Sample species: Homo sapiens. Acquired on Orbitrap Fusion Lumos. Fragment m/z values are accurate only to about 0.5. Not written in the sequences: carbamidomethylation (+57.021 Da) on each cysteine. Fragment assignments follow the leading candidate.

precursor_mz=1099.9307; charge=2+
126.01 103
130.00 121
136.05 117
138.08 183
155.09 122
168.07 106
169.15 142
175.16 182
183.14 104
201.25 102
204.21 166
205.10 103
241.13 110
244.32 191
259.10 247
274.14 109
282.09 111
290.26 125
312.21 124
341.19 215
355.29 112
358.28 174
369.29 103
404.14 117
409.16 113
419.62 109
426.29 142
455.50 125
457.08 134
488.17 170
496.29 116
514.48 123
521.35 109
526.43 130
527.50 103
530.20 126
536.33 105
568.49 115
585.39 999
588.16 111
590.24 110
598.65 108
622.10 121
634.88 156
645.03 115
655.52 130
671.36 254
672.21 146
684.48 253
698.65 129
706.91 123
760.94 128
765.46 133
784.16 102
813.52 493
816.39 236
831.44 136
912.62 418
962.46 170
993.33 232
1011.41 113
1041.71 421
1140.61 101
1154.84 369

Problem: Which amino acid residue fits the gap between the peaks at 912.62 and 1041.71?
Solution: Gap 129.09: glutamate (E), residue mass 129.04.

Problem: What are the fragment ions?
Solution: 175.16 -> y1 +R, 290.26 -> y2 +D, 585.39 -> y5 +PVV, 684.48 -> y6 +V, 813.52 -> y7 +E, 912.62 -> y8 +V, 1041.71 -> y9 +E, 521.35 -> y9^2+, 1154.84 -> y10 +I, 706.91 -> y12^2+ +EE, 355.29 -> b4-98

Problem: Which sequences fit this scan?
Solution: AVDS(+79.97)S(+79.97)S(+79.97)EEIEVEVPVVDR
Confidence: 99%

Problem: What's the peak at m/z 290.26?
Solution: m/z 290.26 is identified as y2, representing the last 2 residues (DR), charge 1+.